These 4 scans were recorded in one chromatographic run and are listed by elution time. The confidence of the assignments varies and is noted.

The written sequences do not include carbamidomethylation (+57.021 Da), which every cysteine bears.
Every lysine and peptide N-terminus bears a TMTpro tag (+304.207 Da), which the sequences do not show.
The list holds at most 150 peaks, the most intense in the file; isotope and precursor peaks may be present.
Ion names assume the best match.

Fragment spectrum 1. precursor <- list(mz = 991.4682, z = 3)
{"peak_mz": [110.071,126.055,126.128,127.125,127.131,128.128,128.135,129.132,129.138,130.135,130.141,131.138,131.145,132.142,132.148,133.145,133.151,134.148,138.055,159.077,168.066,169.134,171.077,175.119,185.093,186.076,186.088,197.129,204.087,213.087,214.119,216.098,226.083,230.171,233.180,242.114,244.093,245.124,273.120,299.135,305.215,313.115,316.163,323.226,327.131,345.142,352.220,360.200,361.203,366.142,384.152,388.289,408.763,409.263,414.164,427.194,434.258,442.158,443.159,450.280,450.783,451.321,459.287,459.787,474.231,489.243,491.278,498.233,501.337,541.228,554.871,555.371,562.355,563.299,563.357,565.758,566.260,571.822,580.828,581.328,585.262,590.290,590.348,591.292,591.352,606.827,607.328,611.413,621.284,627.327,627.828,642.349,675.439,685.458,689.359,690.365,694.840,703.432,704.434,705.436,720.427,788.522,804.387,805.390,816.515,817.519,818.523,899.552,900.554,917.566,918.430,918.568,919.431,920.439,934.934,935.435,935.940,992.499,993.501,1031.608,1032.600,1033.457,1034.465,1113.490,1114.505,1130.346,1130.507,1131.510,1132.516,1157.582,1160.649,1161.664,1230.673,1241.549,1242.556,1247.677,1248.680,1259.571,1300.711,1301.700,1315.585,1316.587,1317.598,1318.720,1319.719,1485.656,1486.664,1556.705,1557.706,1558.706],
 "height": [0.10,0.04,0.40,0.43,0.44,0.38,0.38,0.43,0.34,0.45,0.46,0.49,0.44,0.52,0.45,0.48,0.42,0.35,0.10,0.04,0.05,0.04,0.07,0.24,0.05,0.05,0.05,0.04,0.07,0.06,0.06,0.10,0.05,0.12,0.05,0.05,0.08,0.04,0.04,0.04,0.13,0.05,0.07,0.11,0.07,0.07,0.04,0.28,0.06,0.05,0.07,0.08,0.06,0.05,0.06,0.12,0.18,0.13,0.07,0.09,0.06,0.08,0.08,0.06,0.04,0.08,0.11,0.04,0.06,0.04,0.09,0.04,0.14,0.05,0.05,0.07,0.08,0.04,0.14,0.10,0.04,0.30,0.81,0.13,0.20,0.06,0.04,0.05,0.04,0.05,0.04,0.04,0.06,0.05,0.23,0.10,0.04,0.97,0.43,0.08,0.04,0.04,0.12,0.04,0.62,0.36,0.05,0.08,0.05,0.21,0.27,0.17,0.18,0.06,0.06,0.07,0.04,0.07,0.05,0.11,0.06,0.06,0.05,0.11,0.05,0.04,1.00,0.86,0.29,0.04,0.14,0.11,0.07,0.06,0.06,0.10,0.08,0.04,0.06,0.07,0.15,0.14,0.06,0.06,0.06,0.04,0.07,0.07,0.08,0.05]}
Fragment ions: [(175.119, "y1+"), (360.200, "y3+"), (489.243, "y4+"), (245.124, "y4++"), (590.290, "y5+"), (689.359, "y6+"), (804.387, "y7+"), (918.430, "y8+"), (1033.457, "y9+"), (1130.507, "y10+"), (565.758, "y10++"), (1315.585, "y12+"), (1241.549, "y23++"), (434.258, "b1+"), (491.278, "b2+"), (590.348, "b3+"), (703.432, "b4+"), (816.515, "b5+"), (917.566, "b6+"), (1031.608, "b7+"), (1160.649, "b8+"), (1247.677, "b9+"), (1318.720, "b10+"), (1113.490, "y10-NH3+"), (1485.656, "y14-H3PO4+"), (1556.705, "y15-H3PO4+"), (899.552, "b6-H2O+"), (1300.711, "b10-H2O+"), (1301.700, "b10-NH3+"), (562.355, "a3+"), (675.439, "a4+"), (788.522, "a5+"), (159.077, "internal SA"), (185.093, "internal PD-CO"), (186.088, "internal GQ"), (213.087, "internal PD"), (216.098, "internal TN"), (226.083, "internal NE-H2O"), (244.093, "internal NE"), (327.131, "internal PDN"), (345.142, "internal TNE"), (442.158, "internal PDND"), (541.228, "internal PDNDV"), (305.215, "whole tag"), (126.128, "reporter"), (127.125, "reporter"), (127.131, "reporter"), (128.128, "reporter"), (128.135, "reporter"), (129.132, "reporter"), (129.138, "reporter"), (130.135, "reporter"), (130.141, "reporter"), (131.138, "reporter"), (131.145, "reporter"), (132.142, "reporter"), (132.148, "reporter"), (133.145, "reporter"), (133.151, "reporter"), (134.148, "reporter"), (361.203, "y3+ iso1"), (443.159, "internal PDND iso1"), (563.357, "a3+ iso1"), (566.260, "y10++ iso1"), (591.292, "y5+ iso1"), (591.352, "b3+ iso1"), (690.365, "y6+ iso1"), (704.434, "b4+ iso1"), (705.436, "b4+ iso2"), (805.390, "y7+ iso1"), (817.519, "b5+ iso1"), (818.523, "b5+ iso2"), (900.554, "b6-H2O+ iso1"), (918.568, "b6+ iso1"), (919.431, "y8+ iso1"), (920.439, "y8+ iso2"), (1034.465, "y9+ iso1"), (1131.510, "y10+ iso1"), (1132.516, "y10+ iso2"), (1248.680, "b9+ iso1"), (1316.587, "y12+ iso1"), (1317.598, "y12+ iso2"), (1319.719, "b10+ iso1"), (1486.664, "y14-H3PO4+ iso1"), (1557.706, "y15-H3PO4+ iso1"), (1558.706, "y15-H3PO4+ iso2")]
Plausible peptides:
- EGVILTNESAAS[+79.9663]TGQPDNDVTEGQR (tentative)
- EGVILTNESAAST[+79.9663]GQPDNDVTEGQR (tentative)

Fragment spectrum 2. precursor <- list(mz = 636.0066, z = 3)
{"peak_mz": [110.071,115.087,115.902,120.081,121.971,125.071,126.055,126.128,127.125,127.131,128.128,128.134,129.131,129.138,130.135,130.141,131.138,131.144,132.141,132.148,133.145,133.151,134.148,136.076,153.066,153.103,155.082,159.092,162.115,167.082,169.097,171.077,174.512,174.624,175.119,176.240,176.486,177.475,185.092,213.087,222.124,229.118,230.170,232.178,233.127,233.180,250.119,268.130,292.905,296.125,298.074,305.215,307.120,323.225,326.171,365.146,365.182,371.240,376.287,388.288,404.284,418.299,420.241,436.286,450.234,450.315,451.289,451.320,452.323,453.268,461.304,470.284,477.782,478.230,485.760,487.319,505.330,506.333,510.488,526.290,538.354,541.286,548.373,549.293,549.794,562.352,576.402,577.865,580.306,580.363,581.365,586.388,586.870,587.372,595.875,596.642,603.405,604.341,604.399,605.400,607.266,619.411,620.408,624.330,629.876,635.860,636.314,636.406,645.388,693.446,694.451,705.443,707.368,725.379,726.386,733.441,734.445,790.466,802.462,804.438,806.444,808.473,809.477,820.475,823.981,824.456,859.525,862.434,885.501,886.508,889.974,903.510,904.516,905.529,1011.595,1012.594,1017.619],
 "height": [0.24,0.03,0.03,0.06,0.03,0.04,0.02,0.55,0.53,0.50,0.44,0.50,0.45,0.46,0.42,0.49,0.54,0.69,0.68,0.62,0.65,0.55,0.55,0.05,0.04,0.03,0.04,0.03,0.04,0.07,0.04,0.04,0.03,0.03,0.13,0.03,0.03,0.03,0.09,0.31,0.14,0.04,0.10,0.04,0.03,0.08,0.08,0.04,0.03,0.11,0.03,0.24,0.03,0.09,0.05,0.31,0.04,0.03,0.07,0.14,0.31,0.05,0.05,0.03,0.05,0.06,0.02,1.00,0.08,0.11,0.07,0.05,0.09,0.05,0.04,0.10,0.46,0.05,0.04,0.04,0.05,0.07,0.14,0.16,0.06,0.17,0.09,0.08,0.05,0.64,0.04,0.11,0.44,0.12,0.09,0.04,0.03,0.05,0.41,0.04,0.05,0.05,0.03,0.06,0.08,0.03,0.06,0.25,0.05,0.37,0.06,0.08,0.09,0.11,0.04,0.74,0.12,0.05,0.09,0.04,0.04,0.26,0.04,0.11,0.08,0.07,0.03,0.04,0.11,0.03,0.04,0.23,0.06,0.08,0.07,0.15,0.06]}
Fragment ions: [(451.320, "y1+"), (580.363, "y2+"), (693.446, "y3+"), (808.473, "y4+"), (905.529, "y5+"), (453.268, "y5++"), (404.284, "b1+"), (505.330, "b2+"), (604.399, "b3+"), (733.441, "b4+"), (820.475, "b5+"), (562.352, "y2-H2O+"), (790.466, "y4-H2O+"), (487.319, "b2-H2O+"), (586.388, "b3-H2O+"), (802.462, "b5-H2O+"), (903.510, "b6-H3PO4+"), (376.287, "a1+"), (576.402, "a3+"), (705.443, "a4+"), (185.092, "internal PD-CO"), (213.087, "internal PD"), (229.118, "internal VE"), (326.171, "internal PDL"), (305.215, "whole tag"), (126.128, "reporter"), (127.125, "reporter"), (127.131, "reporter"), (128.128, "reporter"), (128.134, "reporter"), (129.131, "reporter"), (129.138, "reporter"), (130.135, "reporter"), (130.141, "reporter"), (131.138, "reporter"), (131.144, "reporter"), (132.141, "reporter"), (132.148, "reporter"), (133.145, "reporter"), (133.151, "reporter"), (134.148, "reporter"), (452.323, "y1+ iso1"), (506.333, "b2+ iso1"), (581.365, "y2+ iso1"), (605.400, "b3+ iso1"), (694.451, "y3+ iso1"), (734.445, "b4+ iso1"), (809.477, "y4+ iso1"), (904.516, "b6-H3PO4+ iso1")]
Plausible peptides:
- VTVEST[+79.9663]PDLEK (good)

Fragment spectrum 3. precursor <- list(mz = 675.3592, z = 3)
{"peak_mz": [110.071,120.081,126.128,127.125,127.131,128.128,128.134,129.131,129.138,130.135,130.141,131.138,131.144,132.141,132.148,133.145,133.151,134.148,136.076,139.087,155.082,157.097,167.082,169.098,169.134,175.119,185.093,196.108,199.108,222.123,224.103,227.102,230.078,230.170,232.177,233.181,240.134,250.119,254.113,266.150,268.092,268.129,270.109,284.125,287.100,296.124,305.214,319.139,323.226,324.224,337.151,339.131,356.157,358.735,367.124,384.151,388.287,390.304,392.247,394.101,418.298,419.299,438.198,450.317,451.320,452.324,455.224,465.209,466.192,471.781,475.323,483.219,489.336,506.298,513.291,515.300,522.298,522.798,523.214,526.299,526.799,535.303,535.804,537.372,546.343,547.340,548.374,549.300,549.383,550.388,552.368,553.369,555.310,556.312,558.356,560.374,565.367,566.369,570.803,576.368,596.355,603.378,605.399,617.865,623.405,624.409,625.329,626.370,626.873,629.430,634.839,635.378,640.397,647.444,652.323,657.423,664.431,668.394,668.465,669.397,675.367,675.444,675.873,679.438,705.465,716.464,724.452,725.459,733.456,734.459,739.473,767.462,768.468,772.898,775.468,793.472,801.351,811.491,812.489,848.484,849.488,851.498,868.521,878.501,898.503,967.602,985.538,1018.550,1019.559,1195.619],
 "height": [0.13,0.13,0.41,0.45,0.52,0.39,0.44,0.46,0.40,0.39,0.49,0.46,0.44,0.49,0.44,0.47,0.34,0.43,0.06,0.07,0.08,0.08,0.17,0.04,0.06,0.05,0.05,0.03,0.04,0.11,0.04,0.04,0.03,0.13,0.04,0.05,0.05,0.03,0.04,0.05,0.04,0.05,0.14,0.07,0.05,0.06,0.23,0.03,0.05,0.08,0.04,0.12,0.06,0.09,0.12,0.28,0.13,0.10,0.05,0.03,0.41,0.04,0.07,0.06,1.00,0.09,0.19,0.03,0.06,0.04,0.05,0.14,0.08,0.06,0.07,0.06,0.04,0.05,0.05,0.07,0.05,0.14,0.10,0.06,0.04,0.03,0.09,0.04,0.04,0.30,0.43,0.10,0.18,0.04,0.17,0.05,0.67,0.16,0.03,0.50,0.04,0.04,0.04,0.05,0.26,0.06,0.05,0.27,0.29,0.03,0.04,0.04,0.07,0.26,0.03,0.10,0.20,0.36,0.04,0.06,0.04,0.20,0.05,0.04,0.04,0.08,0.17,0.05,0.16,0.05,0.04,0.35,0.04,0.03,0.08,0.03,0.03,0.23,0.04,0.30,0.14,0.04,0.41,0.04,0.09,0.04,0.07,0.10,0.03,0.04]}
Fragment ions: [(451.320, "y1+"), (552.368, "y2+"), (623.405, "y3+"), (724.452, "y4+"), (811.491, "y5+"), (418.298, "b1+"), (565.367, "b2+"), (733.456, "b4+"), (848.484, "b5+"), (605.399, "y3-H2O+"), (793.472, "y5-H2O+"), (1018.550, "b7-H3PO4+"), (390.304, "a1+"), (537.372, "a2+"), (705.465, "a4+"), (284.125, "internal PAD"), (120.081, "Imm-F"), (305.214, "whole tag"), (126.128, "reporter"), (127.125, "reporter"), (127.131, "reporter"), (128.128, "reporter"), (128.134, "reporter"), (129.131, "reporter"), (129.138, "reporter"), (130.135, "reporter"), (130.141, "reporter"), (131.138, "reporter"), (131.144, "reporter"), (132.141, "reporter"), (132.148, "reporter"), (133.145, "reporter"), (133.151, "reporter"), (134.148, "reporter"), (419.299, "b1+ iso1"), (452.324, "y1+ iso1"), (553.369, "y2+ iso1"), (566.369, "b2+ iso1"), (624.409, "y3+ iso1"), (725.459, "y4+ iso1"), (734.459, "b4+ iso1"), (812.489, "y5+ iso1"), (849.488, "b5+ iso1"), (1019.559, "b7-H3PO4+ iso1")]
Plausible peptides:
- LFPADTS[+79.9663]PSTATK (fair)
- LFPADT[+79.9663]SPSTATK (speculative)

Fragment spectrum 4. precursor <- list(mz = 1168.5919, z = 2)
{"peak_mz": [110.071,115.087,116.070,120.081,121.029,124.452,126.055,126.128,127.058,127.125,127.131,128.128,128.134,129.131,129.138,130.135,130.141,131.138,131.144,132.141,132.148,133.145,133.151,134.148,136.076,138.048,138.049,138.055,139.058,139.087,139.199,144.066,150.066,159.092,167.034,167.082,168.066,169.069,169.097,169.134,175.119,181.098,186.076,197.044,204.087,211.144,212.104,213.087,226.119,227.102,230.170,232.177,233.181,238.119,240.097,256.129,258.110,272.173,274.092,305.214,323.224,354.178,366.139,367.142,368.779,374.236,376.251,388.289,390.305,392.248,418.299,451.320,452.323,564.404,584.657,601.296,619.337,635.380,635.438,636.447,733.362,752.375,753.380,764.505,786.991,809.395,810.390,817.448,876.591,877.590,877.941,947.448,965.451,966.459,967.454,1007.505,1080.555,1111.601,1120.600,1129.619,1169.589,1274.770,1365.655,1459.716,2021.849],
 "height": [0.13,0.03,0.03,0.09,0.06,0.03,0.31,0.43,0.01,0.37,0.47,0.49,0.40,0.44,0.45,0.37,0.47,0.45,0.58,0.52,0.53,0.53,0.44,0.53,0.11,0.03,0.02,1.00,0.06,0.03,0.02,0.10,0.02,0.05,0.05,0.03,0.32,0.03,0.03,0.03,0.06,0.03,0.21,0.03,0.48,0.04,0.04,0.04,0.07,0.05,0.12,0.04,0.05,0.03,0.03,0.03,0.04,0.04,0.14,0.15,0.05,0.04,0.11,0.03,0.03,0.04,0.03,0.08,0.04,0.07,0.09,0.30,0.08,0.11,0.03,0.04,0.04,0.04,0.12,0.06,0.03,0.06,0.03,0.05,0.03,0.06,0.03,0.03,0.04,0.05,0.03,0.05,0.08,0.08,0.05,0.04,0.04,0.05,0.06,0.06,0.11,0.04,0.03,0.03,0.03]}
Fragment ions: [(451.320, "y1+"), (564.404, "y2+"), (635.438, "y3+"), (876.591, "y5+"), (392.248, "b1+"), (752.375, "b5+"), (809.395, "b6+"), (965.451, "b8-H3PO4+"), (159.092, "Imm-W"), (305.214, "whole tag"), (126.128, "reporter"), (127.125, "reporter"), (127.131, "reporter"), (128.128, "reporter"), (128.134, "reporter"), (129.131, "reporter"), (129.138, "reporter"), (130.135, "reporter"), (130.141, "reporter"), (131.138, "reporter"), (131.144, "reporter"), (132.141, "reporter"), (132.148, "reporter"), (133.145, "reporter"), (133.151, "reporter"), (134.148, "reporter"), (452.323, "y1+ iso1"), (636.447, "y3+ iso1"), (753.380, "b5+ iso1"), (877.590, "y5+ iso1"), (966.459, "b8-H3PO4+ iso1")]
Plausible peptides:
- SSGSEGSS[+79.9663]PNWLQALK (fair)
- SSGSEGS[+79.9663]SPNWLQALK (speculative)

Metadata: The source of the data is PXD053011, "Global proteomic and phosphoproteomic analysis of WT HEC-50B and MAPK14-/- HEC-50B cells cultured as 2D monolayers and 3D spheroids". The sample derives from Homo sapiens. CSK lysis, reduction/alkylation, LysC/trypsin digestion, TMTpro 16plex labelling, pooling, high pH reversed-phase fractionation, Fe-NTA phosphopeptide enrichment; nanoLC on Aurora C18, 100 min gradient, Orbitrap Exploris 480 turboTMTpro, HCD. Conditions of this sample: strain: HEC-50B; material: cells; time: 12 days culture; extract: phosphopeptides (Fe-NTA enrichment); mixed conditions: wild type and MAPK14 knockout, 2D monolayer and 3D spheroid; fraction: 4. Peptides were produced with trypsin as the protease. Data were collected with HCD fragmentation on Orbitrap Exploris 480.